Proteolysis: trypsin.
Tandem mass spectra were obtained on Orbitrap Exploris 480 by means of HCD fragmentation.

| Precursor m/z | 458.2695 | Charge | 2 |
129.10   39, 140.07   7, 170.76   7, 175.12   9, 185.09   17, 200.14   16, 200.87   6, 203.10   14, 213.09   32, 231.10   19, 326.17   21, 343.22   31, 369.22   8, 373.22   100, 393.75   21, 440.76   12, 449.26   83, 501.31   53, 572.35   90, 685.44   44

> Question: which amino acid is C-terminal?
Arginine, symbol R.

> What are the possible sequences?
ETLAKPTR (very high, 99%)

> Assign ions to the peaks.
y1 at 175.12, AK internal at 200.14, a2 at 203.10, b2-H2O at 213.09, b2 at 231.10, b3-H2O at 326.17, y6^2+ at 343.22, y3 at 373.22, y7^2+ at 393.75, prec-H2O^2+ at 449.26, y4 at 501.31, y5 at 572.35, y6 at 685.44

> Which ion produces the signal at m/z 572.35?
The ion observed at m/z 572.35 is y5. It represents the last 5 residues (AKPTR), charge 1+.

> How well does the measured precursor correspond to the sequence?
+6.5 ppm, based on a calculated m/z of 458.2665.